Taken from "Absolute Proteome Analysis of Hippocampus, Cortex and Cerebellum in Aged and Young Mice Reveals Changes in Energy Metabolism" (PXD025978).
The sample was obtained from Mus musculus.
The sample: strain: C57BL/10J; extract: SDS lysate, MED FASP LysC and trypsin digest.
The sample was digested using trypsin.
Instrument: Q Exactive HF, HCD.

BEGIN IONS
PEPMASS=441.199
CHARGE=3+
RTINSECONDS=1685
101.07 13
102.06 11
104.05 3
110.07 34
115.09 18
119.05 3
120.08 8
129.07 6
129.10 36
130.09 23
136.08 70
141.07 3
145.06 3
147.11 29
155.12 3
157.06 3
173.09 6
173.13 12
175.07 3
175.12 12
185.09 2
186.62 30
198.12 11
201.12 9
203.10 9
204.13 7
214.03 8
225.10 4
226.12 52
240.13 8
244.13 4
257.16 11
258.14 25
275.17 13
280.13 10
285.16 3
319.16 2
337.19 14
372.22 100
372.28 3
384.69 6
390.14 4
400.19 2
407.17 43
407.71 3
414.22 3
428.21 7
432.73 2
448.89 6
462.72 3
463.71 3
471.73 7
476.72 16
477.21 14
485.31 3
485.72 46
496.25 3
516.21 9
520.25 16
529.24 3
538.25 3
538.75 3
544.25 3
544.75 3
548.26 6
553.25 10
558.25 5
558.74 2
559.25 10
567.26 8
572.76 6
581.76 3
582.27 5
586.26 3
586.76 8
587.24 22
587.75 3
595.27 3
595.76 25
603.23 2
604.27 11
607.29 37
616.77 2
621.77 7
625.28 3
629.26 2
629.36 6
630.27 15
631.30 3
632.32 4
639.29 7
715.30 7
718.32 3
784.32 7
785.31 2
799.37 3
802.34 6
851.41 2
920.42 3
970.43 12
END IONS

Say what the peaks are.
y1 +R 175.12, y3 +CE 407.17, y4 +I 520.25, y5 +S 607.29, b4 516.21, b5 +A 587.24, b6 +Q 715.30, b7 +S 802.34, y3-NH3 390.14, y6-NH3 718.32, y10-NH3(2+) 595.27, b7-H2O 784.32, b7-NH3 785.31, a5 559.25, immonium Q 101.07, immonium E 102.06

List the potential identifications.
  DDREAQSICER (99%)

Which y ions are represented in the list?
y1, y3, y4 and y5.

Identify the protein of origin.
AP-1 complex subunit beta-1 (Ap1b1, O35643), residues 233 to 243 (other genes whose proteins hold it: 1).